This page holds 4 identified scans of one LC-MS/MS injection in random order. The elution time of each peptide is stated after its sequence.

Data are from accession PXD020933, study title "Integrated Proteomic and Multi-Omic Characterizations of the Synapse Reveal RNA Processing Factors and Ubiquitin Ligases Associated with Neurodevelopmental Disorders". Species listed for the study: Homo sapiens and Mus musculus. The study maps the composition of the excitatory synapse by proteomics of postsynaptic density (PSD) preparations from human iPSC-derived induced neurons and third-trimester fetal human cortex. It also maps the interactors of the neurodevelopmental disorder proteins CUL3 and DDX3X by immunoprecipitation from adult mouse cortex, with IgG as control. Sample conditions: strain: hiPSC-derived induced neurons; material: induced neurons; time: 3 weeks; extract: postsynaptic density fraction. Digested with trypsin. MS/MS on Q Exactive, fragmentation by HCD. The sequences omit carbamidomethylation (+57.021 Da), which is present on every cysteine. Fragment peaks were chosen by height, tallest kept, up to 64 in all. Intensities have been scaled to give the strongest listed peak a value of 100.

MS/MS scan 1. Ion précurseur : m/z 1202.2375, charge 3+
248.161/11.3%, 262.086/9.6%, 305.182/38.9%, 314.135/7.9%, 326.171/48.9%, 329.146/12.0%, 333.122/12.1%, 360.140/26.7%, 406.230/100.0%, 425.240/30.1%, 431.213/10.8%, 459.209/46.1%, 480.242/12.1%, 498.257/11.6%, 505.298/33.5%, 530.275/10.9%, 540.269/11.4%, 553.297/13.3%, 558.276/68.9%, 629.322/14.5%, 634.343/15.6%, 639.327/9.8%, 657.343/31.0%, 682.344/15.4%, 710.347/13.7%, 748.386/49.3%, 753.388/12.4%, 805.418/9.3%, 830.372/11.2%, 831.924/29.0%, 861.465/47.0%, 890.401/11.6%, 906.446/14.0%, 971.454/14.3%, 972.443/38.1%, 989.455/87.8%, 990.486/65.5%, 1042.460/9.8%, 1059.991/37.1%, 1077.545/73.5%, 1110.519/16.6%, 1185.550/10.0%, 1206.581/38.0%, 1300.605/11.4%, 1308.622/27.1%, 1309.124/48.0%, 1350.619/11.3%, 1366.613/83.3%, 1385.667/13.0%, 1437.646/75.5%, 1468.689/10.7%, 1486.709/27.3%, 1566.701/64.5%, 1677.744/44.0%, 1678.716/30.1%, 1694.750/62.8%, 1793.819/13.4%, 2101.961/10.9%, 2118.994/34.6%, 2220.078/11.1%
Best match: VTEEVVANM(ox)PEGLTPDLVQEACESELNEVTGTK - almost certain, 99%
Peaks accounted for: 248.16 -> y2; 305.18 -> y3; 406.23 -> y4; 505.30 -> y5; 634.34 -> y6; 748.39 -> y7; 861.47 -> y8; 1077.55 -> y10; 1206.58 -> y11; 1366.61 -> y12; 1437.65 -> y13; 1566.70 -> y14; 1694.75 -> y15; 1793.82 -> y16; 2118.99 -> y19; 1059.99 -> y19²⁺; 1110.52 -> y20²⁺; 1308.62 -> y24²⁺; 459.21 -> b4; 558.28 -> b5; 657.34 -> b6; 989.46 -> b9; 1385.67 -> b13; 1486.71 -> b14; 530.28 -> y10-H2O²⁺; 1677.74 -> y15-NH3; 2101.96 -> y19-NH3; 540.27 -> b5-H2O; 639.33 -> b6-H2O; 971.45 -> b9-H2O; 972.44 -> b9-NH3; 1468.69 -> b14-H2O; 431.21 -> a4; 262.09 -> int(NM(ox)); 314.14 -> int(TPD); 326.17 -> int(PDL); 329.15 -> int(QEA); 333.12 -> int(ANM(ox)); 360.14 -> int(TEE); 425.24 -> int(PDLV); 498.26 -> int(PEGLT); 553.30 -> int(PDLVQ); 682.34 -> int(PDLVQE); 1309.12 -> y24²⁺ isotope
Elution time: 83.6 minutes

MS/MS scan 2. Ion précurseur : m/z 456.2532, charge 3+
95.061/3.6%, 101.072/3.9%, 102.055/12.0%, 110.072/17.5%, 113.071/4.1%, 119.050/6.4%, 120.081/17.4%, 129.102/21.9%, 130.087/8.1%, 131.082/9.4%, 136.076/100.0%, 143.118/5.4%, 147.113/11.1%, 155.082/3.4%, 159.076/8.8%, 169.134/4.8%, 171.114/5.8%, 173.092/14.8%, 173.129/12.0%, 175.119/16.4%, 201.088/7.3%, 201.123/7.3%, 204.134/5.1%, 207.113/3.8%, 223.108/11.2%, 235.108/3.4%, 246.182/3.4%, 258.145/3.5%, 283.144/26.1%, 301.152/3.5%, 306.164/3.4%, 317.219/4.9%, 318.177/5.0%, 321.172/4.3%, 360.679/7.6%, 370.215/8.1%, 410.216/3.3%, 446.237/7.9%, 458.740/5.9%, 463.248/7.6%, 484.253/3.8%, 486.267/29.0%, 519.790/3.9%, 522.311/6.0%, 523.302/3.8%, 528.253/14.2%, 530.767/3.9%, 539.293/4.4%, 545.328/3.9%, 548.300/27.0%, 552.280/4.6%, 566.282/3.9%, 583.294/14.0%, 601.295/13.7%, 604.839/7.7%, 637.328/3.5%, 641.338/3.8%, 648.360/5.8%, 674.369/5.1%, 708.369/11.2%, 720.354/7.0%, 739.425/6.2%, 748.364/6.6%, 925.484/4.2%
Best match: ASLGLADHRELGK - almost certain, 99%
Peaks accounted for: 147.11 -> y1; 204.13 -> y2; 317.22 -> y3; 739.43 -> y6; 370.22 -> y6²⁺; 925.48 -> y8; 463.25 -> y8²⁺; 519.79 -> y9²⁺; 548.30 -> y10²⁺; 604.84 -> y11²⁺; 648.36 -> y12²⁺; 159.08 -> b2; 129.10 -> y1-H2O; 130.09 -> y1-NH3; 539.29 -> y10-H2O²⁺; 131.08 -> a2; 258.15 -> int(SLG); 102.06 -> E immonium; 110.07 -> H immonium
Elution time: 26.6 minutes

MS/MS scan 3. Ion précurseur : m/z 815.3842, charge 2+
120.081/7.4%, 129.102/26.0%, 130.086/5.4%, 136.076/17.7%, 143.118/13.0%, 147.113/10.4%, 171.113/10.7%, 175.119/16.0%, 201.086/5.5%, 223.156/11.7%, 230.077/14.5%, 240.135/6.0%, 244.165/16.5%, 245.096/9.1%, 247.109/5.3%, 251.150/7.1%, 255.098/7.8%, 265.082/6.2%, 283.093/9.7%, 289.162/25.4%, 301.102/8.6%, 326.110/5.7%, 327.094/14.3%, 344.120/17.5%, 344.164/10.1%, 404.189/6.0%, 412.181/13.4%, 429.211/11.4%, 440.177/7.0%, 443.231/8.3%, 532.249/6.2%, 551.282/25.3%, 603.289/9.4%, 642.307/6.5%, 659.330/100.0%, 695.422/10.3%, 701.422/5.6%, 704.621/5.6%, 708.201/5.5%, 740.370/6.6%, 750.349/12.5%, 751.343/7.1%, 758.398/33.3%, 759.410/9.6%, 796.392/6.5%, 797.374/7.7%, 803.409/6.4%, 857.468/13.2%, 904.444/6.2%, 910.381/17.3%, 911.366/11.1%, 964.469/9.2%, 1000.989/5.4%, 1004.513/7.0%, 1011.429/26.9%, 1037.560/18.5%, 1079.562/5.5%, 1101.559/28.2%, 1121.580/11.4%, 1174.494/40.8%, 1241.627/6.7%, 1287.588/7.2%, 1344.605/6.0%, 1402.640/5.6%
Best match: GIEDNPM(ox)VVPLCNR - highly likely, 90%
Peaks accounted for: 175.12 -> y1; 289.16 -> y2; 659.33 -> y5; 758.40 -> y6; 857.47 -> y7; 1004.51 -> y8; 1101.56 -> y9; 551.28 -> y9²⁺; 171.11 -> b2; 642.31 -> y5-NH3; 1037.56 -> y9-CH4SO; 143.12 -> a2; 344.16 -> int(PM(ox)V); 443.23 -> int(PM(ox)VV)
Elution time: 50.6 minutes

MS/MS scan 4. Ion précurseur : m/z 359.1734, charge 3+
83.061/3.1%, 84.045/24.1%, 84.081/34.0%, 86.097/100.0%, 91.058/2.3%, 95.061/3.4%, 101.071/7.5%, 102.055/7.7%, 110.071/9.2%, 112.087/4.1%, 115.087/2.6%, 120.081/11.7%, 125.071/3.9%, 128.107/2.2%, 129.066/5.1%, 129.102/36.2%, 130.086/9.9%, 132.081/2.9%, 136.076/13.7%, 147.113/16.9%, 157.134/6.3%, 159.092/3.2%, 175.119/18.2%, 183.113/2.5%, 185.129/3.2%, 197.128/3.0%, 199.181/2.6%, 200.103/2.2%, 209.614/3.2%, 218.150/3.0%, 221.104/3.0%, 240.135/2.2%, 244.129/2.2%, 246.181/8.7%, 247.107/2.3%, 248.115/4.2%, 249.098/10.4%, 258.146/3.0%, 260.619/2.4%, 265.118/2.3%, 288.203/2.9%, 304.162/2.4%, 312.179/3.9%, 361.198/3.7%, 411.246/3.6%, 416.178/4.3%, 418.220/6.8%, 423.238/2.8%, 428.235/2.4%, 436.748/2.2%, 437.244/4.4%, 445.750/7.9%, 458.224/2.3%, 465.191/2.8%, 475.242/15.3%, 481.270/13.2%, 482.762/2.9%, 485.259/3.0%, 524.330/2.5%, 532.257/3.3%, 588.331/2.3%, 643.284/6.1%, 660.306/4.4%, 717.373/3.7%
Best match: QHFSTGGWR - almost certain, 99%
Peaks accounted for: 175.12 -> y1; 361.20 -> y2; 418.22 -> y3; 209.61 -> y3²⁺; 475.24 -> y4; 248.12 -> b2-H2O; 249.10 -> b2-NH3; 101.07 -> a1; 84.05 -> Q-NH3 immonium; 110.07 -> H immonium; 112.09 -> R-NH3 immonium; 120.08 -> F immonium; 159.09 -> W immonium
Elution time: 24.6 minutes